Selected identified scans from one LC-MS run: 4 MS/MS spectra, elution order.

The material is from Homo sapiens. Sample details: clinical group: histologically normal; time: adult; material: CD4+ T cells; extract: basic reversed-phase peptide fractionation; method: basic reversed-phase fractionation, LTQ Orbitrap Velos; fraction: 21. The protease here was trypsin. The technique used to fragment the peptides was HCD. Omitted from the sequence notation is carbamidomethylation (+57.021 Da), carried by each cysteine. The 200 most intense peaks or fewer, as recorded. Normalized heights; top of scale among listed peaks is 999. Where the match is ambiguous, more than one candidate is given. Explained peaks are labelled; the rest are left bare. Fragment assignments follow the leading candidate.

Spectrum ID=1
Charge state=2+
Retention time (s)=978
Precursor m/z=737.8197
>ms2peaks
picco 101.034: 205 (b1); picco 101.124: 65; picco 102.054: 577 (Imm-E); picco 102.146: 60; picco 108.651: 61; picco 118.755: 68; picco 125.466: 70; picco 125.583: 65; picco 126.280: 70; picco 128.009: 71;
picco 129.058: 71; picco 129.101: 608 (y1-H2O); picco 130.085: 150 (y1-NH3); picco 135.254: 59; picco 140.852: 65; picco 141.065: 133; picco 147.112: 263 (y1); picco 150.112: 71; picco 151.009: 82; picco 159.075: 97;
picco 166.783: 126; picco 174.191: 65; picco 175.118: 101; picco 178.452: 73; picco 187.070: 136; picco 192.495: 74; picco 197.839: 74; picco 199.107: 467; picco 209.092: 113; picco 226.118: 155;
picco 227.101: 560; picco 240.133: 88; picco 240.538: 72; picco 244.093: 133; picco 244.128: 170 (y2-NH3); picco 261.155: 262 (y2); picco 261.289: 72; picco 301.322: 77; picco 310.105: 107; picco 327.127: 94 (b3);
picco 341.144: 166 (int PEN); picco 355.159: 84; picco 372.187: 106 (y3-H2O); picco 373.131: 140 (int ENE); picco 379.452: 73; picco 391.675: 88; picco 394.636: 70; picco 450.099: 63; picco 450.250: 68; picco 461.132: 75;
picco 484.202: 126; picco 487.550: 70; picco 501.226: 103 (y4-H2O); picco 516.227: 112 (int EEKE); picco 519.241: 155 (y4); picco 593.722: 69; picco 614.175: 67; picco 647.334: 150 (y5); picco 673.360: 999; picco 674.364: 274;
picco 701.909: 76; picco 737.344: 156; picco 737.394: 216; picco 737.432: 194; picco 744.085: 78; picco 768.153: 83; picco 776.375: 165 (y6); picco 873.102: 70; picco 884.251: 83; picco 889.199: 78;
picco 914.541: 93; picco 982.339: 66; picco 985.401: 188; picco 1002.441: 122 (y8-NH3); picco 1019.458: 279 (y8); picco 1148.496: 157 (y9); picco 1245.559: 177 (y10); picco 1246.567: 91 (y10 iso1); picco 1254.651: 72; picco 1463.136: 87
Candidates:
1. [Carbamyl]-GEPENEEKEENK (99%)
Calculated mass: 1473.6219 Da
Species: Homo sapiens
Order not shown by the fragments: N5-E6

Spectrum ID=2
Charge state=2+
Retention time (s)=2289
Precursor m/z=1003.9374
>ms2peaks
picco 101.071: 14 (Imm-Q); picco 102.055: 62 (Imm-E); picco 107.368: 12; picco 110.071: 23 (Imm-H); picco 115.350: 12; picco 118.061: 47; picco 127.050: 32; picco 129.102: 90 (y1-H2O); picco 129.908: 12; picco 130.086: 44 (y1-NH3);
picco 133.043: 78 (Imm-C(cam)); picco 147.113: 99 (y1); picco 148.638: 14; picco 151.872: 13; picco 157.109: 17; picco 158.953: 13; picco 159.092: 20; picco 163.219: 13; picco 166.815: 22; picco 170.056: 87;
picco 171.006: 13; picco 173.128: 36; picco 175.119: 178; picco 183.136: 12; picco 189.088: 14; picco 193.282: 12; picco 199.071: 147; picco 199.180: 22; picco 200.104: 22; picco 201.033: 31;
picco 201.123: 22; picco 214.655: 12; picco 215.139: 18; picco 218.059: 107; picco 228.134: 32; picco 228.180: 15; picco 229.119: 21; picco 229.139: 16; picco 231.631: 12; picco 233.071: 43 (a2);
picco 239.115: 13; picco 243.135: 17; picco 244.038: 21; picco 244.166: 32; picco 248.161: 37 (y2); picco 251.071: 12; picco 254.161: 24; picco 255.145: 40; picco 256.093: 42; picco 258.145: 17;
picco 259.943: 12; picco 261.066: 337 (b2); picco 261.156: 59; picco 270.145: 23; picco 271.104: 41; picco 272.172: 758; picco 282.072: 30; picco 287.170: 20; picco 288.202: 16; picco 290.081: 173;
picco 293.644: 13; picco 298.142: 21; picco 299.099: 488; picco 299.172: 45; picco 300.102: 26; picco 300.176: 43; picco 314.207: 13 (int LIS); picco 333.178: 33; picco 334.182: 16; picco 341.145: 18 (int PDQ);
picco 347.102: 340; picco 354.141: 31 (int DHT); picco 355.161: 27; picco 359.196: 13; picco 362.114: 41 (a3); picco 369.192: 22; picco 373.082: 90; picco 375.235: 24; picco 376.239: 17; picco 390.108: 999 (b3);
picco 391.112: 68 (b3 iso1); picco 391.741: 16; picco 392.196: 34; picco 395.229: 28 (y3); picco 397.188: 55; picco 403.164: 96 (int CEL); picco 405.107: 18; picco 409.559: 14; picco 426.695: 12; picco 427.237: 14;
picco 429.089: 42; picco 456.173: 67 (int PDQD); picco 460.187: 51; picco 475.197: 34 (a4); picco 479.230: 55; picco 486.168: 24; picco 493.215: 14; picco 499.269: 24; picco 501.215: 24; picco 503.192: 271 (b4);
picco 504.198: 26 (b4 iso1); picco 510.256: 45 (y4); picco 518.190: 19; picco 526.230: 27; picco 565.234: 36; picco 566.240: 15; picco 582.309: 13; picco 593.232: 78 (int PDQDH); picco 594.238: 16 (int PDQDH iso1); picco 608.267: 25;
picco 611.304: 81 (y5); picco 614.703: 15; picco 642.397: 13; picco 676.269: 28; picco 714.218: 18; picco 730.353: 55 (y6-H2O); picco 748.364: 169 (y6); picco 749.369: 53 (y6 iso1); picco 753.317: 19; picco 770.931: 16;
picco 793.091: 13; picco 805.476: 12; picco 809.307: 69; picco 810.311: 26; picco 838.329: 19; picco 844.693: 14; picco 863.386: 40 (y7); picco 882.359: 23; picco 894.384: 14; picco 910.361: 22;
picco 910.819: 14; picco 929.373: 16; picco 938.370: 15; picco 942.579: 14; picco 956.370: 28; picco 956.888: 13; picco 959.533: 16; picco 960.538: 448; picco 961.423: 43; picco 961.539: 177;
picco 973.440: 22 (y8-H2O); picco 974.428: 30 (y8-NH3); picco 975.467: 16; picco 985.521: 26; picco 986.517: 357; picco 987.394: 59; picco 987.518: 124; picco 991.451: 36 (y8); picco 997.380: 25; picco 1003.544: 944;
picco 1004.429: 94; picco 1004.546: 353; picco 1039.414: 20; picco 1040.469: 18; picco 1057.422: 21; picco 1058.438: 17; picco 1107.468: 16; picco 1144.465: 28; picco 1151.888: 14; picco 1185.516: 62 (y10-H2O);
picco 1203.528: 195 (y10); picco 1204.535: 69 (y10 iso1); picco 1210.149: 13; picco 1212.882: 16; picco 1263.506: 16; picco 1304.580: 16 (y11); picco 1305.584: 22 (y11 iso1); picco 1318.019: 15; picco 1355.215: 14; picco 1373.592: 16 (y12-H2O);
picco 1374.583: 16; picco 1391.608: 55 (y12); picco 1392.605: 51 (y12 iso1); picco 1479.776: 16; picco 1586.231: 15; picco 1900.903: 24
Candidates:
1. [Carbamyl]-GCELISTPDQDHTDFTK (90%)
Calculated mass: 2005.8687 Da
Species: Homo sapiens
Order not shown by the fragments: G1-C2, P8-D9

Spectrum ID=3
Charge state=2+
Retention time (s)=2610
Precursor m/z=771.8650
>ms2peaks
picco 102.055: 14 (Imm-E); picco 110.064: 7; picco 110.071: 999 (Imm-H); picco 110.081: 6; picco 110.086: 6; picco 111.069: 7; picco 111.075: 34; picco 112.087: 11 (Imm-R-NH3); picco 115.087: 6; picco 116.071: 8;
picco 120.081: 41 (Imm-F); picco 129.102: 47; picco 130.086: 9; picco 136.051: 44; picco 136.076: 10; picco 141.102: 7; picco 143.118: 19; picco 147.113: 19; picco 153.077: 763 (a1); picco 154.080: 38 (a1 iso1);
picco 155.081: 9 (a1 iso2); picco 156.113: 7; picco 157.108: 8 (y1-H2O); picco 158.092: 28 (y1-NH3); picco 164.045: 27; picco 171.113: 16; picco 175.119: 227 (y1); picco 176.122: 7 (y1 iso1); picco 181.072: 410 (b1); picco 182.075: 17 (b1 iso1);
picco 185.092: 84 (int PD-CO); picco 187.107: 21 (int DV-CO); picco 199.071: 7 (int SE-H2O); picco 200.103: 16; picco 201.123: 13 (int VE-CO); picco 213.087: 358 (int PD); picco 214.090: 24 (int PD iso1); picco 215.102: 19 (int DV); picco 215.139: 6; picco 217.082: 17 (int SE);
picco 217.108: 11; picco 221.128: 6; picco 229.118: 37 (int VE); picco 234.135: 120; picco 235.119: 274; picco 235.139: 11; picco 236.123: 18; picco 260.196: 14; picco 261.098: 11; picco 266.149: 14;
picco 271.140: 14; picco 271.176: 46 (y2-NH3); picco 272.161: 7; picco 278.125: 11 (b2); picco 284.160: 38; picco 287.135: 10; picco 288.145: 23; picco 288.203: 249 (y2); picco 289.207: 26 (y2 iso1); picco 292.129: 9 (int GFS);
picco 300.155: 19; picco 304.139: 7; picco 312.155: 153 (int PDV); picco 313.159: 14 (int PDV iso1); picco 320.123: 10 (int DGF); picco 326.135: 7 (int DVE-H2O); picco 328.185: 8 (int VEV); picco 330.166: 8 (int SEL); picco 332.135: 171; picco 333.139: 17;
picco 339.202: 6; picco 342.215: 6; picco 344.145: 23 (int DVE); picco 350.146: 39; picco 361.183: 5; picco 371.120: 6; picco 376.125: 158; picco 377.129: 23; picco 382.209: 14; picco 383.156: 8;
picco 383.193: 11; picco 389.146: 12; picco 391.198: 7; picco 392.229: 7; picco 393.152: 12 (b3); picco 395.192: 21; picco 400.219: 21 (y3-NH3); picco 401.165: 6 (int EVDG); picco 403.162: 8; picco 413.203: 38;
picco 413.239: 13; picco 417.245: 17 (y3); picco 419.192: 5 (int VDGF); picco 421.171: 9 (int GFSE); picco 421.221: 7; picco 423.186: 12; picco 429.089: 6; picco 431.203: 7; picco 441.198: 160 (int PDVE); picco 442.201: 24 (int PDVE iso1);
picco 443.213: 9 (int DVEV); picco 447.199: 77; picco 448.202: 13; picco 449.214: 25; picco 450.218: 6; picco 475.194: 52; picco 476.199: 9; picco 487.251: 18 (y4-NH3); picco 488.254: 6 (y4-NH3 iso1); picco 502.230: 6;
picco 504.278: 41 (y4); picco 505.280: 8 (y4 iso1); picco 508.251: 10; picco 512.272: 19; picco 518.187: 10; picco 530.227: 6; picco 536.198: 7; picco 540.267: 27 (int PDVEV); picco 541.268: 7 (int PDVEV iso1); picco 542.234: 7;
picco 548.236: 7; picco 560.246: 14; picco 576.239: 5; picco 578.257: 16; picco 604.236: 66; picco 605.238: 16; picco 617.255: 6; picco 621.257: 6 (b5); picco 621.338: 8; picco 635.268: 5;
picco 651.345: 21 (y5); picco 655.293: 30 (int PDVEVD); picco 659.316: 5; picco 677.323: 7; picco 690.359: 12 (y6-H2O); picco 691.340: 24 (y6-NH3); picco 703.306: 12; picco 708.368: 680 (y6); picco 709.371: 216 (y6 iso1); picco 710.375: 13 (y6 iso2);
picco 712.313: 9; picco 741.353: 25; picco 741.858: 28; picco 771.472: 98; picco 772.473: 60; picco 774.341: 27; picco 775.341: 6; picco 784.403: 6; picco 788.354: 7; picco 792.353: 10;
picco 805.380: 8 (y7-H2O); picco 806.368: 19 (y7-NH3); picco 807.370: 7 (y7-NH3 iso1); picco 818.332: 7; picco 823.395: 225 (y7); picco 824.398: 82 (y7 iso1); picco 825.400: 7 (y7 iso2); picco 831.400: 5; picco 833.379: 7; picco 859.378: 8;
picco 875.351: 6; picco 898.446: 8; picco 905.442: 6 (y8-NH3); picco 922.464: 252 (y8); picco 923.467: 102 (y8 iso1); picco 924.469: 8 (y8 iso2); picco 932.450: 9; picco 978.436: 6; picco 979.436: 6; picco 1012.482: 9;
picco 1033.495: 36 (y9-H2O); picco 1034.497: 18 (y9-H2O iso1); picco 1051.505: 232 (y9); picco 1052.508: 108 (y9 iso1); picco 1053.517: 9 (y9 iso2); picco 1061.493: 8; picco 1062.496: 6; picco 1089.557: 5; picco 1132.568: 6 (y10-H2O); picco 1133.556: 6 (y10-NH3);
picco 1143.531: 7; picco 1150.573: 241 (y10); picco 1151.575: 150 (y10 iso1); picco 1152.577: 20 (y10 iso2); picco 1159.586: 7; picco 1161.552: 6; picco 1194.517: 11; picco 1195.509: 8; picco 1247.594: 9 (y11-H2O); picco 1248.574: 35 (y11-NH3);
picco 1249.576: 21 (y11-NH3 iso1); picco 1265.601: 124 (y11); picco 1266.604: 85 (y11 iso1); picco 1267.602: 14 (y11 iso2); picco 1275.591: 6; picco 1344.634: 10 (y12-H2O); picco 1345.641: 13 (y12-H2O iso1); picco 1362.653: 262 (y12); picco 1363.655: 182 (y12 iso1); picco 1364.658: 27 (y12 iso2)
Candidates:
1. [Carbamyl]-HPDVEVDGFSELR (99%)
Calculated mass: 1541.7110 Da
Species: Homo sapiens
Order not shown by the fragments: none

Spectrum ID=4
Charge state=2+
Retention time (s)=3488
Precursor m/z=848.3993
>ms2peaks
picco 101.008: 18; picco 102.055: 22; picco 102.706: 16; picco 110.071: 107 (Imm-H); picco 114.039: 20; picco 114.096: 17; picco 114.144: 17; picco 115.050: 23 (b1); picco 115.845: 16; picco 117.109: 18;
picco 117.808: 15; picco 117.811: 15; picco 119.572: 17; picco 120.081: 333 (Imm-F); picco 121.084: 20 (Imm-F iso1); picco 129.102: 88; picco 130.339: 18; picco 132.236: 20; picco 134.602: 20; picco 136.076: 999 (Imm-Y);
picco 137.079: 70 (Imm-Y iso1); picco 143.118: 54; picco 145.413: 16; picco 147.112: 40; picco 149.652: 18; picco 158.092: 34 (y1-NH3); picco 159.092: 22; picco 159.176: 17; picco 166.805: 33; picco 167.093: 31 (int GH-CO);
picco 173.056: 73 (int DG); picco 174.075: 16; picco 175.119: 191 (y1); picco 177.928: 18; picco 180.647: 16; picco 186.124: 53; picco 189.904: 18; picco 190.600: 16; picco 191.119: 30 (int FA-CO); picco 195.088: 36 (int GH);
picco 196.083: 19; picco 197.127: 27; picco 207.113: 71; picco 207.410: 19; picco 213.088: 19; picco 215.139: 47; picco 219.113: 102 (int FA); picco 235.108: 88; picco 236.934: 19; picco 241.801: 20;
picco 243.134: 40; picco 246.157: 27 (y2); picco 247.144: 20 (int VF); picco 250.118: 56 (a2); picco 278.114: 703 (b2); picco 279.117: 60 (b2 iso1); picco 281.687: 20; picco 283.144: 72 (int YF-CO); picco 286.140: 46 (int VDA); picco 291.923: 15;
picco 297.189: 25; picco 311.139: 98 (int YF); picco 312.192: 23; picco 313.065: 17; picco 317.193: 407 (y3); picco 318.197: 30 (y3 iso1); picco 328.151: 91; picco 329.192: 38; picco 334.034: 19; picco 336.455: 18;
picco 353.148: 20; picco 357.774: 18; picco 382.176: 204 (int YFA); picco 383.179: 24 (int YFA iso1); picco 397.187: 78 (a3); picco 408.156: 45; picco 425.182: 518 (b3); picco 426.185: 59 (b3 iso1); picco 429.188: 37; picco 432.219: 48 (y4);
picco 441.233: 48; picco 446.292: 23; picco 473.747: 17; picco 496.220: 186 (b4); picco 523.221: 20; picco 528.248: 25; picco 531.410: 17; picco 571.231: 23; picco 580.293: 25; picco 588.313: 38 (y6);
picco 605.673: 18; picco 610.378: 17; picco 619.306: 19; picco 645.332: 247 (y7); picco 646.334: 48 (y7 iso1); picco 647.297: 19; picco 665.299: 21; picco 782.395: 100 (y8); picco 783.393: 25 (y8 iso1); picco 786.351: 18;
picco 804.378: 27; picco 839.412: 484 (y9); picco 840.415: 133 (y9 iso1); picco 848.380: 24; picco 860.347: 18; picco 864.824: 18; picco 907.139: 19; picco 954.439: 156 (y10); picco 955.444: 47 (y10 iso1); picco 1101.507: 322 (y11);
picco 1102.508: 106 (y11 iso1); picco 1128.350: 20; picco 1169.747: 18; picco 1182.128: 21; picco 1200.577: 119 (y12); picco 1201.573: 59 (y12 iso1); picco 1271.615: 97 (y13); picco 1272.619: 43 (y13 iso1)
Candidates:
1. [Carbamyl]-AYFAVFDGHGGVDAAR (99%)
Calculated mass: 1694.7801 Da
Species: Homo sapiens
Order not shown by the fragments: G11-V12